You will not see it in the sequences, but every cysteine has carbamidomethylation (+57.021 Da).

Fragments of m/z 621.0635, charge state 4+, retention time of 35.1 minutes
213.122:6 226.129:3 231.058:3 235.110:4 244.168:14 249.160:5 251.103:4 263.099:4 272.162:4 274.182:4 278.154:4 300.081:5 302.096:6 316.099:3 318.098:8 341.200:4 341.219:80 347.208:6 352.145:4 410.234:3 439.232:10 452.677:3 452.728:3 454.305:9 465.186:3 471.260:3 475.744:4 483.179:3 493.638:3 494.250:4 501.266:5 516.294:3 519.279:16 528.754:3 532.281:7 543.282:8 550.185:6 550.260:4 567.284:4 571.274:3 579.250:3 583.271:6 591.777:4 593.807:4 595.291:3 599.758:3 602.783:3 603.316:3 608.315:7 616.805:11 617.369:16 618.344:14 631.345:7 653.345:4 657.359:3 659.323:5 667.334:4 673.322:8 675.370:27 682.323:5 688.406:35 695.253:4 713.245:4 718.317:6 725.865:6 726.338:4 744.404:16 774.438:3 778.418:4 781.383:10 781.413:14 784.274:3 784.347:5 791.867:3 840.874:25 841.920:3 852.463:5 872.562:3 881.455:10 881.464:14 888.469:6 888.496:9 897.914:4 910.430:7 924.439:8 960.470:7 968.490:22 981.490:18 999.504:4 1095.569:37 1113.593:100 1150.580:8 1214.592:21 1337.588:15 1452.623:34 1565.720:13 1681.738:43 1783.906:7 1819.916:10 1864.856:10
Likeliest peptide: IDYRPVHSYTMSDDIAYIPPK - 90%
PTMs: none | Chemical formula: C113H169N27O34S | Precursor mass error: +8.2 ppm | Backbone bonds with an ion: 12 of 20 | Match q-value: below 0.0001 | Protein: Succinate dehydrogenase flavoprotein subunit (CCNA_03642, A0A0H3CCQ9) | Protein positions: 571-591 | Observed mass: 2480.225 Da | Residues the ladder does not order: I1-V6, Y9-T10, S12-D13, P20-K21
Identified fragments:
y2: 244.168
y3: 341.219
y4: 454.305
int. YIPP: 471.260
b8-H2O^2: 475.744
int. YRPV: 516.294
b10^2: 616.805
y5: 617.369
y12-NH3^2: 667.334
b11-H2O^2: 673.322
b11^2: 682.323
y6: 688.406
b6: 744.404
y14-H2O^2: 791.867
b14^2: 840.874
b7: 881.464
y16-NH3^2: 910.430
b8: 968.490
b10-H2O: 1214.592
b13: 1565.720
b16: 1864.856

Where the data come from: In terms of species, the sample is from Caulobacter vibrioides NA1000. Experimental condition: strain: NA1000; material: whole cells. Proteolysis: trypsin. Measured on timsTOF Pro.